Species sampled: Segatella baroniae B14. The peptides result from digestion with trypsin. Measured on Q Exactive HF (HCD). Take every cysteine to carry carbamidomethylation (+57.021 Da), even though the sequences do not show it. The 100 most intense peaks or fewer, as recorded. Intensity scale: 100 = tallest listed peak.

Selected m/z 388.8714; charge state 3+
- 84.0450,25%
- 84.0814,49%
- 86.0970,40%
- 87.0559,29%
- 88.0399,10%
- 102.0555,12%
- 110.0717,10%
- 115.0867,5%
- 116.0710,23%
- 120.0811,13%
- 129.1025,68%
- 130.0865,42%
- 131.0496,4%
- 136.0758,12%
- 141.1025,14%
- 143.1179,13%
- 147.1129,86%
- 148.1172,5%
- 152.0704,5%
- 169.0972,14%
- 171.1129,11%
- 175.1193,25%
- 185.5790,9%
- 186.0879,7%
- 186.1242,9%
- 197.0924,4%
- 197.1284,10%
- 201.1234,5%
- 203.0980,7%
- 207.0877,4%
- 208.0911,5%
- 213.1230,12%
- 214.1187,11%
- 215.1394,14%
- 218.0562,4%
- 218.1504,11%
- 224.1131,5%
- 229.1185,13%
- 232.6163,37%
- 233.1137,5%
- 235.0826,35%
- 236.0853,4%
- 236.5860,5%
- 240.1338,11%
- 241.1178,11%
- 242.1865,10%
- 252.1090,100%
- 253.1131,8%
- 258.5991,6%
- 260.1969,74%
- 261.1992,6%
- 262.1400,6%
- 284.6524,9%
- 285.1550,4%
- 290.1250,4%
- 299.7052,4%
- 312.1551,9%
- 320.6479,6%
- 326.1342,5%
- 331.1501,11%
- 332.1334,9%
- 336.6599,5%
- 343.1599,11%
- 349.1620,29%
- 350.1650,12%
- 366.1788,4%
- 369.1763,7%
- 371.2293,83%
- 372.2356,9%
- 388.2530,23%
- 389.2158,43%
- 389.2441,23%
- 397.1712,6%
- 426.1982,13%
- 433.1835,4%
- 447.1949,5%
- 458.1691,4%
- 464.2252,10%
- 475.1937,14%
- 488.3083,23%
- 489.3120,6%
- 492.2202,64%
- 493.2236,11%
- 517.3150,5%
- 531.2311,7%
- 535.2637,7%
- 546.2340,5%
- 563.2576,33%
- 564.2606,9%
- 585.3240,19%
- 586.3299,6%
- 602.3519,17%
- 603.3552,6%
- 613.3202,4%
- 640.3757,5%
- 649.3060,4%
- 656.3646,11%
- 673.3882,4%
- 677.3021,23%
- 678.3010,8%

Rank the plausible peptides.
- NHPE[Methyl]ANVEIK (confidence 90%)

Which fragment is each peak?
| m/z | ion |
|---|---|
| 147.1129 | y1 |
| 260.1969 | y2 |
| 488.3083 | y4 |
| 602.3519 | y5 |
| 673.3882 | y6 |
| 252.1090 | b2 |
| 349.1620 | b3 |
| 492.2202 | b4 |
| 563.2576 | b5 |
| 677.3021 | b6 |
| 129.1025 | y1-18 |
| 130.0865 | y1-17 |
| 242.1865 | y2-18 |
| 371.2293 | y3-18 |
| 585.3240 | y5-17 |
| 656.3646 | y6-17 |
| 235.0826 | b2-17 |
| 331.1501 | b3-18 |
| 332.1334 | b3-17 |
| 475.1937 | b4-17 |
| 546.2340 | b5-17 |
| 87.0559 | a1 |
| 224.1131 | a2 |
| 464.2252 | a4 |
| 535.2637 | a5 |
| 649.3060 | a6 |
| 186.0879 | int AN |
| 186.1242 | int NV-28 |
| 201.1234 | int VE-28 |
| 213.1230 | int PE[Methyl]-28 |
| 214.1187 | int NV |
| 229.1185 | int VE |
| 241.1178 | int PE[Methyl] |
| 285.1550 | int ANV |
| 312.1551 | int PE[Methyl]A |
| 343.1599 | int NVE |
| 426.1982 | int PE[Methyl]AN |
| 84.0450 | imm E-18 |
| 84.0814 | imm K-17 |
| 86.0970 | imm L/I |
| 102.0555 | imm E |
| 110.0717 | imm H |
| 148.1172 | y1+i |
| 236.0853 | b2-17+i |
| 253.1131 | b2+i |
| 261.1992 | y2+i |
| 350.1650 | b3+i |
| 372.2356 | y3-18+i |
| 489.3120 | y4+i |
| 493.2236 | b4+i |
| 564.2606 | b5+i |
| 586.3299 | y5-17+i |
| 603.3552 | y5+i |
| 678.3010 | b6+i |

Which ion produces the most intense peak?
At m/z 252.1090 the ion is b2, which denotes the first 2 residues (NH), charge 1+.

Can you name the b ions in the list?
b2, b3, b4, b5 and b6.

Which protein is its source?
Putative immunoreactive 43 kDa antigen PG32 (PBR_2501, D8DZE1), residues 302 to 311.